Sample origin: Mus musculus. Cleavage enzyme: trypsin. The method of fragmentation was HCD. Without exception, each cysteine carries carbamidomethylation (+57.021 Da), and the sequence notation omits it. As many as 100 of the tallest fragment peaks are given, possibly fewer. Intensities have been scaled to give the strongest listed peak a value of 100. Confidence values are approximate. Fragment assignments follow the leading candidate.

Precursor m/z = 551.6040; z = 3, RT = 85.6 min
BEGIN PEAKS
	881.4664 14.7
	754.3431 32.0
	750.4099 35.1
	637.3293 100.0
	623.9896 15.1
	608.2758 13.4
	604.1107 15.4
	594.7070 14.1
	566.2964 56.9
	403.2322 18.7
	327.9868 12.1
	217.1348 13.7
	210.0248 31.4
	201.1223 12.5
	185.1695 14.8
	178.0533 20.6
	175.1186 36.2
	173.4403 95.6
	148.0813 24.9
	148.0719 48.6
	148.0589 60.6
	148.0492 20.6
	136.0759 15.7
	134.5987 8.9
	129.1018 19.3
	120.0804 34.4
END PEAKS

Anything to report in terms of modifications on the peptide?
Modifications to report: none.

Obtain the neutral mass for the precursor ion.
It comes to 1651.790 Da, via (m/z − 1.00728) × 3.

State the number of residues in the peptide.
13 residues in total.

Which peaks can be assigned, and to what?
* 637.3293 = y5
* 566.2964 = y4
* 175.1186 = y1
* 750.4099 = y6
* 754.3431 = b6-H2O
* 403.2322 = y3
* 136.0759 = immonium Y
* 881.4664 = y7

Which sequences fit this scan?
EQEKEQMLAYLDR
How sure: 0.99
Close rivals: nothing close

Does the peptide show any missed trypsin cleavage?
Cleavage did not occur after K4; the total is 1.